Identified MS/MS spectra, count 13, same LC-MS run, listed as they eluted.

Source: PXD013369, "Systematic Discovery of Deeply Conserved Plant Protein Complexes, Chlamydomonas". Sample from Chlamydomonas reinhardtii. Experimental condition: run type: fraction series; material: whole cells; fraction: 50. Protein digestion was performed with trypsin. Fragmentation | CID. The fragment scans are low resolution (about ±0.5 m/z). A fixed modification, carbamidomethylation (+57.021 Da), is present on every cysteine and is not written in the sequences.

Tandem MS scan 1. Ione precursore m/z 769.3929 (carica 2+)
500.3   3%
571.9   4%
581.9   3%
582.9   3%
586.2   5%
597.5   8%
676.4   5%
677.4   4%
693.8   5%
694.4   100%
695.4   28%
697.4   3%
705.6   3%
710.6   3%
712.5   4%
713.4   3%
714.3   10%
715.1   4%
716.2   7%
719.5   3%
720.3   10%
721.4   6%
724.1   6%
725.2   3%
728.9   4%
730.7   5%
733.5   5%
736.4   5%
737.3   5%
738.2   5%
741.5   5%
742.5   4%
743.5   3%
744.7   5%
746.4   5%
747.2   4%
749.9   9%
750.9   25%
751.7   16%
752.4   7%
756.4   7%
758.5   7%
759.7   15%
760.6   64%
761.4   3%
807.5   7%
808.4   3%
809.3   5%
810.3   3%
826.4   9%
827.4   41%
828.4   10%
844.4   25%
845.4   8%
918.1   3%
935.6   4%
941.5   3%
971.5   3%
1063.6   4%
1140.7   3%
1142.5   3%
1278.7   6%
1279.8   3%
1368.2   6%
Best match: QMSQQQLPPPQAGK
Estimated confidence: almost certain, 99%
Precursor error: -0.4 ppm
Residues the ladder does not order: Q1-M2, S3-Q4, P10-K14
Fragment annotation: 694.4 -> y7; 760.6 -> p-H2O^2+; 827.4 -> b7-NH3; 695.4 -> y7 iso1; 844.4 -> b7; 714.3 -> b6-NH3; 828.4 -> b7-NH3 iso1; 826.4 -> b7-H2O; 845.4 -> b7 iso1; 597.5 -> y6; 807.5 -> y8; 1278.7 -> y12; 676.4 -> y7-H2O; 586.2 -> b5-NH3; 715.1 -> b6-NH3 iso1; 935.6 -> y9; 1063.6 -> y10; 1279.8 -> y12 iso1; 808.4 -> y8 iso1; 941.5 -> b8; 500.3 -> y5

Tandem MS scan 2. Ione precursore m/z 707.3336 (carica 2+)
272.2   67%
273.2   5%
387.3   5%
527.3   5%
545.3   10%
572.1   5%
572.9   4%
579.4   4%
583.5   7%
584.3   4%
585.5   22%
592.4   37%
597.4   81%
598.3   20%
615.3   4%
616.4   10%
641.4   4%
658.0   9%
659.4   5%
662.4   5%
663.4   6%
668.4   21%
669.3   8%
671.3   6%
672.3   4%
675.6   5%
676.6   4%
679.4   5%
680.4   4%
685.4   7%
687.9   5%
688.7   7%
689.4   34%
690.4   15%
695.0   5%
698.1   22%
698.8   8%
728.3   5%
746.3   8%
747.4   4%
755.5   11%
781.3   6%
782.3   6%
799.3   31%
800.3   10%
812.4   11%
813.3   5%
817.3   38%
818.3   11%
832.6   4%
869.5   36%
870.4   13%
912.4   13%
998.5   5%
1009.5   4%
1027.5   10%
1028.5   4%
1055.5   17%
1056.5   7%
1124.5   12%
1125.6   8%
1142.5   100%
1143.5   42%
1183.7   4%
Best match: TEQGEGGSAPLDPR
Estimated confidence: almost certain, 99%
Precursor error: -0.4 ppm
Residues the ladder does not order: T1-E2, P10-L11, P13-R14
Fragment annotation: 1142.5 -> b12; 597.4 -> y5; 272.2 -> y2; 1143.5 -> b12 iso1; 817.3 -> b9; 592.4 -> y12^2+; 869.5 -> y9; 799.3 -> b9-H2O; 668.4 -> y6; 598.3 -> y5 iso1; 1055.5 -> y11; 870.4 -> y9 iso1; 1124.5 -> b12-H2O; 818.3 -> b9 iso1; 755.5 -> y7; 812.4 -> y8; 545.3 -> b5; 1027.5 -> b11; 1125.6 -> b12-H2O iso1; 746.3 -> b8; 669.3 -> y6 iso1; 1056.5 -> y11 iso1; 659.4 -> b7; 728.3 -> b8-H2O; 387.3 -> y3; 813.3 -> y8 iso1; 527.3 -> b5-H2O; 998.5 -> y10; 1009.5 -> b11-H2O; 641.4 -> b7-H2O; 1183.7 -> y12; 1028.5 -> b11 iso1; 579.4 -> y5-H2O; 747.4 -> b8 iso1

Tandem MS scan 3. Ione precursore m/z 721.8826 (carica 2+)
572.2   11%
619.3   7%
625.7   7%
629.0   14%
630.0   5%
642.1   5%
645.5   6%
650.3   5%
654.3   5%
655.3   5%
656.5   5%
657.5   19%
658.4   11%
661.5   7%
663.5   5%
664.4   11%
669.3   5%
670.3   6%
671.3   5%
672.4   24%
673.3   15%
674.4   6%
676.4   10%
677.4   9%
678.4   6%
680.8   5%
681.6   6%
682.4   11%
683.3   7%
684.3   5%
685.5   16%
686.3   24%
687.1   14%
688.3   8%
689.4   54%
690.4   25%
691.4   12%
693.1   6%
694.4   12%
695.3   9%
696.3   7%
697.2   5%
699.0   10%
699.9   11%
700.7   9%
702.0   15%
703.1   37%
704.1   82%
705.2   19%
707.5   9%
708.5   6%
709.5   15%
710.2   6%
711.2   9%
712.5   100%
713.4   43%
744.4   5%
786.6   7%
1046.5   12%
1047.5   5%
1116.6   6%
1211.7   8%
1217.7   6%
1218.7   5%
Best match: KPTSGEVVQLGDGR
Estimated confidence: highly likely, 90%
Precursor error: -1.3 ppm
Residues the ladder does not order: K1-P2, S4-V7, Q9-D12, G13-R14
Fragment annotation: 712.5 -> p-H2O^2+; 572.2 -> a6; 682.4 -> b7-NH3; 1211.7 -> b12; 1116.6 -> y11; 1217.7 -> y12; 645.5 -> y6; 1218.7 -> y12 iso1; 744.4 -> y7

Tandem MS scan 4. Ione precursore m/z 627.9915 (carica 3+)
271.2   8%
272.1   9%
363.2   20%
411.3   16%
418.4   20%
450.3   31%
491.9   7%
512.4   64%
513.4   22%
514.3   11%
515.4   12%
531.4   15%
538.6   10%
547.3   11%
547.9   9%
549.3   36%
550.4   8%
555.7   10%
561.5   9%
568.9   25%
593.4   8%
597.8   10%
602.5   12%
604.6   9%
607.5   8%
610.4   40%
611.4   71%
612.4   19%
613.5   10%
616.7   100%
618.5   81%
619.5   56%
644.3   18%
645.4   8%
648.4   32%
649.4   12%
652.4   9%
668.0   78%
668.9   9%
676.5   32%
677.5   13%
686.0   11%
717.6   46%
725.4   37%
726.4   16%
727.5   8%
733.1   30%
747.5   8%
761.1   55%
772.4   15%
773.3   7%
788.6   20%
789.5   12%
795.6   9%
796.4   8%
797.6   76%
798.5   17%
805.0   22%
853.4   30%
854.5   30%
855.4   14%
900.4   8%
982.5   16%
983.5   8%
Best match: CKELLQQEQNVTHVR
Estimated confidence: almost certain, 99%
Precursor error: -0.0 ppm
Residues the ladder does not order: C1-K2
Fragment annotation: 797.6 -> y13^2+; 611.4 -> y5; 512.4 -> y4; 725.4 -> y6; 676.5 -> y11^2+; 854.5 -> b14^2+; 733.1 -> y12^2+; 853.4 -> y7; 513.4 -> y4 iso1; 805.0 -> b13^2+; 363.2 -> y6^2+; 612.4 -> y5 iso1; 644.3 -> b5; 411.3 -> y3; 726.4 -> y6 iso1; 982.5 -> y8; 531.4 -> b4; 772.4 -> b6; 515.4 -> b8^2+; 686.0 -> b11^2+; 272.1 -> b2-NH3; 983.5 -> y8 iso1; 645.4 -> b5 iso1; 900.4 -> b7; 271.2 -> b2-H2O; 593.4 -> y5-H2O; 773.3 -> b6 iso1; 491.9 -> y8^2+

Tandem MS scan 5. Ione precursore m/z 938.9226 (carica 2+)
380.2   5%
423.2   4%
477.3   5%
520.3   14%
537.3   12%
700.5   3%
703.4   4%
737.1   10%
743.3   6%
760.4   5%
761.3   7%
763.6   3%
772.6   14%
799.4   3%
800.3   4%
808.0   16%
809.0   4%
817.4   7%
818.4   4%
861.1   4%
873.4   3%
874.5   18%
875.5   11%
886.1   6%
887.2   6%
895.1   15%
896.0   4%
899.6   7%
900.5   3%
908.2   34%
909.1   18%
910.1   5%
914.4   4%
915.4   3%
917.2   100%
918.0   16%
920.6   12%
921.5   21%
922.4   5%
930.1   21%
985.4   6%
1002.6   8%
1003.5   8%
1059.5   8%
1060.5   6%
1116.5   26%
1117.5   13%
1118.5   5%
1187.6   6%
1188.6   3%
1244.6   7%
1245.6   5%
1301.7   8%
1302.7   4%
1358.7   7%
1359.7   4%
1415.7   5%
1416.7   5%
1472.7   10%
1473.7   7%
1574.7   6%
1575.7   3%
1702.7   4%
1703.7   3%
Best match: MMAAGGGGGAGGGAGGGGTLEGAR
Estimated confidence: almost certain, 99%
Precursor error: -0.5 ppm
Residues the ladder does not order: G13-A14, G18-E21, G22-A23
Fragment annotation: 1116.5 -> y14; 930.1 -> p-H2O^2+; 874.5 -> y10; 808.0 -> y22^2+; 772.6 -> y21^2+; 1117.5 -> b16; 737.1 -> y20^2+; 1472.7 -> y20; 1059.5 -> y13; 1003.5 -> b14; 1301.7 -> y17; 1002.6 -> y12; 1473.7 -> y20 iso1; 817.4 -> y9; 1358.7 -> y18; 1244.6 -> y16; 761.3 -> b10; 743.3 -> b10-H2O; 1187.6 -> y15; 1574.7 -> b21; 985.4 -> b14-H2O; 1060.5 -> b15; 760.4 -> y8; 1245.6 -> y16 iso1; 1415.7 -> y19; 1416.7 -> y19 iso1; 1118.5 -> b16 iso1; 818.4 -> b11; 800.3 -> b11-H2O; 1359.7 -> y18 iso1; 1302.7 -> y17 iso1; 914.4 -> b13-H2O; 703.4 -> y7; 1702.7 -> b23; 1703.7 -> b23 iso1; 1188.6 -> y15 iso1; 1575.7 -> b21 iso1; 873.4 -> y23^2+

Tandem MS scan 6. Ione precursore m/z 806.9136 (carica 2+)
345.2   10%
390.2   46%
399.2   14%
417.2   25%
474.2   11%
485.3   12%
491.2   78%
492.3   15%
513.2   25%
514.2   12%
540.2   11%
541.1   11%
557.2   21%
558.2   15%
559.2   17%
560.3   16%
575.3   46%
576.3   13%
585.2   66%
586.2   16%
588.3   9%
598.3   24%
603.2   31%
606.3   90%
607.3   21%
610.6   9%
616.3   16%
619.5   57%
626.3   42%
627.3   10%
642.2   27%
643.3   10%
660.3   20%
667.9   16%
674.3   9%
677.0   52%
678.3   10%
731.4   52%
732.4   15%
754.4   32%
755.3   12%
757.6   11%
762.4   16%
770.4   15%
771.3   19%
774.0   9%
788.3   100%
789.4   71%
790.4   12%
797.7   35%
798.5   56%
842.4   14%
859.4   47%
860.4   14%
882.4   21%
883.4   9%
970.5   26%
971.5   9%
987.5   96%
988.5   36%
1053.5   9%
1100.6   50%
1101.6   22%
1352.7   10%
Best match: FIDHLQQGNTNLGR
Estimated confidence: almost certain, 99%
Precursor error: +0.6 ppm
Residues the ladder does not order: F1-I2, T10-N11, L12-R14
Fragment annotation: 987.5 -> y9; 619.5 -> y11^2+; 677.0 -> y12^2+; 731.4 -> y7; 1100.6 -> y10; 859.4 -> y8; 626.3 -> b5; 988.5 -> y9 iso1; 797.7 -> p-H2O^2+; 754.4 -> b6; 513.2 -> b4; 598.3 -> a5; 1101.6 -> y10 iso1; 882.4 -> b7; 560.3 -> y5; 732.4 -> y7 iso1; 842.4 -> y8-NH3; 860.4 -> y8 iso1; 485.3 -> a4; 514.2 -> b4 iso1; 755.3 -> b6 iso1; 1352.7 -> y12; 345.2 -> y3; 627.3 -> b5 iso1; 674.3 -> y6; 1053.5 -> b9; 883.4 -> b7 iso1

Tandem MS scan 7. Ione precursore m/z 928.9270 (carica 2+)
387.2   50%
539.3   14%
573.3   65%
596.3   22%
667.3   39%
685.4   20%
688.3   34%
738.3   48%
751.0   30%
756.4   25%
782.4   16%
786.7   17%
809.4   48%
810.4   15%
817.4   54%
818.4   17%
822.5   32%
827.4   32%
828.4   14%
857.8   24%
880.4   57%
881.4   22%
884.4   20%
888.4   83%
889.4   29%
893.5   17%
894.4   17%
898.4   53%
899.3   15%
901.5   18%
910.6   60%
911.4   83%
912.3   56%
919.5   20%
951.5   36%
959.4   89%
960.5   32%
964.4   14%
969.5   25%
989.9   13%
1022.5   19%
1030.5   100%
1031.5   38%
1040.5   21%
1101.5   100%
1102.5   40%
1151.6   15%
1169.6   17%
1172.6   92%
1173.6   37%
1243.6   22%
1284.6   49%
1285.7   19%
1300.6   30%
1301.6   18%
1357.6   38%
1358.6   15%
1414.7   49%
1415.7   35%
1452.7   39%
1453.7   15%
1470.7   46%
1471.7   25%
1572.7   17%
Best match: AAAAGTGGGAAAAAAEDWPDR
Estimated confidence: almost certain, 99%
Precursor error: -2.9 ppm
Residues the ladder does not order: G5-T6, P19-R21
Fragment annotation: 1030.5 -> y9; 1101.5 -> y10; 1172.6 -> y11; 959.4 -> y8; 888.4 -> y7; 573.3 -> y4; 817.4 -> y6; 898.4 -> b13; 387.2 -> y3; 1284.6 -> b17; 1414.7 -> y15; 809.4 -> b12-H2O; 738.3 -> b11-H2O; 1470.7 -> b18; 1102.5 -> y10 iso1; 1452.7 -> b18-H2O; 667.3 -> b10-H2O; 1357.6 -> y14; 1031.5 -> y9 iso1; 1173.6 -> y11 iso1; 951.5 -> b14-H2O; 1415.7 -> y15 iso1; 688.3 -> y5; 822.5 -> y18^2+; 827.4 -> b12; 960.5 -> y8 iso1; 1300.6 -> y13; 889.4 -> y7 iso1; 756.4 -> b11; 969.5 -> b14; 1471.7 -> b18 iso1; 596.3 -> b9-H2O; 1243.6 -> y12; 1040.5 -> b15; 685.4 -> b10; 884.4 -> y20-H2O^2+; 1022.5 -> b15-H2O; 1285.7 -> b17 iso1; 1301.6 -> y13 iso1; 893.5 -> y20^2+; 1169.6 -> b16; 1572.7 -> y17; 818.4 -> y6 iso1; 899.3 -> b13 iso1; 1453.7 -> b18-H2O iso1; 1358.6 -> y14 iso1; 1151.6 -> b16-H2O; 810.4 -> b12-H2O iso1; 828.4 -> b12 iso1; 539.3 -> b8-H2O

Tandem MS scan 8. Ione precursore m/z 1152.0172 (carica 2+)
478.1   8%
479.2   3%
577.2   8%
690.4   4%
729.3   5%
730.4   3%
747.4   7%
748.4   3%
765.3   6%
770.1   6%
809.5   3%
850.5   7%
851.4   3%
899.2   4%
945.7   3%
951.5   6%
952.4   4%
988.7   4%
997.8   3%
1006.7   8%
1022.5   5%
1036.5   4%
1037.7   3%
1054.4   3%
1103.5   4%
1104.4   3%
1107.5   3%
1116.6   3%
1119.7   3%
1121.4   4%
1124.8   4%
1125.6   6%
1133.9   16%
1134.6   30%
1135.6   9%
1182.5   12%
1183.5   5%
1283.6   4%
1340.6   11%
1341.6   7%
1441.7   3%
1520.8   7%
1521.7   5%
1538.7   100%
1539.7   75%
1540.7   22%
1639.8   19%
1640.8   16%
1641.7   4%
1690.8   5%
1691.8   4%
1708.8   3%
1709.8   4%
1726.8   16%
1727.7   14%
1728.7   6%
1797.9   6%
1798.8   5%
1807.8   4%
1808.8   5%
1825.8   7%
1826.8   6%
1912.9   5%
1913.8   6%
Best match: YQVDASTPTGTCATCIVSSER
Estimated confidence: almost certain, 99%
Precursor error: -0.3 ppm
Residues the ladder does not order: Y1-Q2, V3-S6, I16-V17, S18-R21
Fragment annotation: 1538.7 -> y14; 1539.7 -> y14 iso1; 1639.8 -> y15; 1640.8 -> y15 iso1; 1726.8 -> y16 or b16; 1182.5 -> y10; 1340.6 -> y12; 1006.7 -> y19^2+; 478.1 -> y4; 577.2 -> b5 or y5; 1341.6 -> y12 iso1; 1520.8 -> y14-H2O; 747.4 -> b7-H2O; 1825.8 -> b17; 850.5 -> y7; 765.3 -> b7; 1826.8 -> b17 iso1; 951.5 -> y8; 770.1 -> y14^2+; 1183.5 -> y10 iso1; 1022.5 -> y9; 1121.4 -> b11; 1807.8 -> b17-H2O; 1283.6 -> y11; 690.4 -> y6; 1103.5 -> b11-H2O; 952.4 -> y8 iso1; 851.4 -> y7 iso1; 1441.7 -> y13; 479.2 -> y4 iso1

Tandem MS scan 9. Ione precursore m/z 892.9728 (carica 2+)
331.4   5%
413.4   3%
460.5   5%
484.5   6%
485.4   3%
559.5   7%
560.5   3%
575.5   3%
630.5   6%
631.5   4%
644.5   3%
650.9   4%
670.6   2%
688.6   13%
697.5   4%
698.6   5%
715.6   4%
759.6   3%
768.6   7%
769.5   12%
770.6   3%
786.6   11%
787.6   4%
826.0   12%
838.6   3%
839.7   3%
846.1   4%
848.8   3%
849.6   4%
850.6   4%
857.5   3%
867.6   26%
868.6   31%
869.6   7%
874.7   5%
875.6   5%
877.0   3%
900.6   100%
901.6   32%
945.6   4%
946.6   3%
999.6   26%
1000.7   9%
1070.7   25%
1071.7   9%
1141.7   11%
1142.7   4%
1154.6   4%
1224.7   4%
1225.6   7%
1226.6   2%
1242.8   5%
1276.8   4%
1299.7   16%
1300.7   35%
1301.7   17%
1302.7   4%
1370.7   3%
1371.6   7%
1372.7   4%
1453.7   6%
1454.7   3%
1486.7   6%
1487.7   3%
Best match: IVESNTAAVPDLDTLAR
Estimated confidence: almost certain, 99%
Precursor error: -0.3 ppm
Residues the ladder does not order: I1-N5, P10-D11, T14-R17
Fragment annotation: 900.6 -> y8; 901.6 -> y8 iso1; 868.6 -> b9-NH3; 867.6 -> b9-H2O; 999.6 -> y9; 1070.7 -> y10; 688.6 -> y6; 769.5 -> b8-NH3; 786.6 -> b8; 1141.7 -> y11; 1000.7 -> y9 iso1; 1071.7 -> y10 iso1; 869.6 -> b9-NH3 iso1; 768.6 -> b8-H2O; 698.6 -> b7-NH3; 1242.8 -> y12; 460.5 -> y4; 787.6 -> b8 iso1; 715.6 -> b7; 1142.7 -> y11 iso1; 697.5 -> b7-H2O; 770.6 -> b8-NH3 iso1; 644.5 -> b6; 575.5 -> y5

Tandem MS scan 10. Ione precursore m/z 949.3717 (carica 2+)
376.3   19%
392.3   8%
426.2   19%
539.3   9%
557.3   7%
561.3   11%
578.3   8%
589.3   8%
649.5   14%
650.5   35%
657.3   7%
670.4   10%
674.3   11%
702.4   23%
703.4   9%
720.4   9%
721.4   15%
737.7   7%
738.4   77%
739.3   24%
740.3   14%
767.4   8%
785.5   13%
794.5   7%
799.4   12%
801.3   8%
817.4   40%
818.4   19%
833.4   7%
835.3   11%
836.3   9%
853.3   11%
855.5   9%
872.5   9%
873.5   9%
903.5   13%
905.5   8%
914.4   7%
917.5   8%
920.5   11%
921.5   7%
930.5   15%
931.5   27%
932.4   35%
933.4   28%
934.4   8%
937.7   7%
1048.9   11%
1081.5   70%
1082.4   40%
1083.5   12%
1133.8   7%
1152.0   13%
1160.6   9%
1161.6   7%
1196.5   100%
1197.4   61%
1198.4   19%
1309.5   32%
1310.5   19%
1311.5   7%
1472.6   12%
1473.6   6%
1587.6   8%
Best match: FYDYLDMPDCSDSNR
Estimated confidence: almost certain, 99%
Precursor error: -0.3 ppm
Residues the ladder does not order: F1-Y2, M7-P8, S11-D12, S13-R15
Fragment annotation: 1196.5 -> y10; 738.4 -> y6; 1081.5 -> y9; 1197.4 -> y10 iso1; 1082.4 -> y9 iso1; 817.4 -> b6; 932.4 -> y8-H2O; 1309.5 -> y11; 739.3 -> y6 iso1; 702.4 -> b5; 426.2 -> b3; 818.4 -> b6 iso1; 1310.5 -> y11 iso1; 376.3 -> y3; 930.5 -> b7-H2O; 721.4 -> y6-NH3; 785.5 -> y13-H2O^2+; 1472.6 -> y12; 799.4 -> b6-H2O; 920.5 -> a7; 674.3 -> a5; 561.3 -> a4 or y5-NH3; 835.3 -> y7-H2O; 853.3 -> y7; 703.4 -> b5 iso1; 1160.6 -> b9; 720.4 -> y6-H2O; 578.3 -> y5; 1587.6 -> y13; 589.3 -> b4; 794.5 -> y13^2+; 1161.6 -> b9 iso1; 1473.6 -> y12 iso1

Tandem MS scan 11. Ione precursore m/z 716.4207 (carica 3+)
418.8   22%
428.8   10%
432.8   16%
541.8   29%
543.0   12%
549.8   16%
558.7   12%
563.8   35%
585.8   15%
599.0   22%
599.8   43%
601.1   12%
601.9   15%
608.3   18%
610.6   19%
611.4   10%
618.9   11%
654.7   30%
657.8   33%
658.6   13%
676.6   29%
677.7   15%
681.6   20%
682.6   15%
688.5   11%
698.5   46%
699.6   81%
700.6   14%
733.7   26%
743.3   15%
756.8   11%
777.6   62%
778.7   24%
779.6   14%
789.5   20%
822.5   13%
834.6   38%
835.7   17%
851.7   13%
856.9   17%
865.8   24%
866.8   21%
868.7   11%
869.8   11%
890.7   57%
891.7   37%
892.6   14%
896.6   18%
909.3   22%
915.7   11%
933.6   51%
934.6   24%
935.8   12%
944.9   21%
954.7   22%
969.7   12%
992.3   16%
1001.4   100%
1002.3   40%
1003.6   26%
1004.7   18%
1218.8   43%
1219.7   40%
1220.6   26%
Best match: RLLAFGISGLSVVTDSLSAIK
Estimated confidence: almost certain, 99%
Precursor error: +1.9 ppm
Residues the ladder does not order: R1-G9, L10-S11, D15-L17
Fragment annotation: 1001.4 -> b20^2+; 933.6 -> y9; 834.6 -> y8; 657.8 -> b13^2+; 733.7 -> y7; 865.8 -> b17^2+; 934.6 -> y9 iso1; 909.3 -> b18^2+; 944.9 -> b19^2+; 835.7 -> y8 iso1; 558.7 -> b11^2+; 915.7 -> b9

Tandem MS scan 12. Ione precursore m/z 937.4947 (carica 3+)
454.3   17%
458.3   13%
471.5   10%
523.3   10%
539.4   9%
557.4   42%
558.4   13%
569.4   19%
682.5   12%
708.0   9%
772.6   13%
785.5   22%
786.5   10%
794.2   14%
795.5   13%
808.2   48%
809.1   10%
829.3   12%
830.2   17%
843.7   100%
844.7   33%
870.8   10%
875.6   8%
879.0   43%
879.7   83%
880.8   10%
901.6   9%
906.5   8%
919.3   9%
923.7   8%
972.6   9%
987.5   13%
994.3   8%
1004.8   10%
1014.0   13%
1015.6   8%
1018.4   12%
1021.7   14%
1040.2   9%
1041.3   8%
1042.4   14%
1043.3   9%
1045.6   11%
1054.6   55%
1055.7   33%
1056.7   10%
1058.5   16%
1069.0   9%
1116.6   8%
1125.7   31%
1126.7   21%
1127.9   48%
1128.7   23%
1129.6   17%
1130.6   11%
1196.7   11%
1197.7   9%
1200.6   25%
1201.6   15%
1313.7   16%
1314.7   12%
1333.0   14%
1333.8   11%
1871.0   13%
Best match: VTGAEVPMPYAANLEAAALPQIDDIIK
Estimated confidence: highly likely, 90%
Precursor error: +1.8 ppm
Residues the ladder does not order: V1-E5, P7-M8, P9-Y10, A12-L14, L19-I26
Fragment annotation: 843.7 -> b17^2+; 1054.6 -> y9; 808.2 -> b16^2+; 1127.9 -> y21^2+; 879.0 -> b18^2+; 557.4 -> b6; 1055.7 -> y9 iso1; 1125.7 -> y10; 785.5 -> b8; 1126.7 -> y10 iso1; 1333.0 -> b26^2+; 1014.0 -> y19^2+; 458.3 -> b5; 558.4 -> b6 iso1; 772.6 -> b15^2+; 1196.7 -> y11; 1045.6 -> b10; 786.5 -> b8 iso1; 539.4 -> b6-H2O; 708.0 -> b14^2+; 1197.7 -> y11 iso1; 1116.6 -> b11

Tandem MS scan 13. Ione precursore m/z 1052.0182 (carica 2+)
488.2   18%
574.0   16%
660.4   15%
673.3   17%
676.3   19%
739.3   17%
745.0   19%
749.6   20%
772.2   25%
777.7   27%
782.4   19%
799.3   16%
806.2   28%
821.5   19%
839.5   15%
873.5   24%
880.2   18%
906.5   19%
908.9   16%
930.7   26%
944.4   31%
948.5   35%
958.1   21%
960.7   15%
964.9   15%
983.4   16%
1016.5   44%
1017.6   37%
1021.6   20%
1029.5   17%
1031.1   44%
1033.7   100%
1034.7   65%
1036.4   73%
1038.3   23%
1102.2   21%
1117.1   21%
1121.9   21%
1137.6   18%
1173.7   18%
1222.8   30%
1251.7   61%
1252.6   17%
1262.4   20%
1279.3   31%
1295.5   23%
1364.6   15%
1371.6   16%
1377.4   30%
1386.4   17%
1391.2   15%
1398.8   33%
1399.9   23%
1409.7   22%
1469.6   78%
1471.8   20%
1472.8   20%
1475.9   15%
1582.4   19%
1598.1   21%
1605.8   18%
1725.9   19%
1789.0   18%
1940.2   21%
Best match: EFDLEAFNTGDYVAAILSK
Estimated confidence: highly likely, 90%
Precursor error: +0.5 ppm
Residues the ladder does not order: E1-E5, G10-K19
Fragment annotation: 1469.6 -> y14; 1036.4 -> y10; 1251.7 -> y12; 948.5 -> b8-H2O; 1398.8 -> y13; 1399.9 -> y13 iso1; 1137.6 -> y11; 1252.6 -> y12 iso1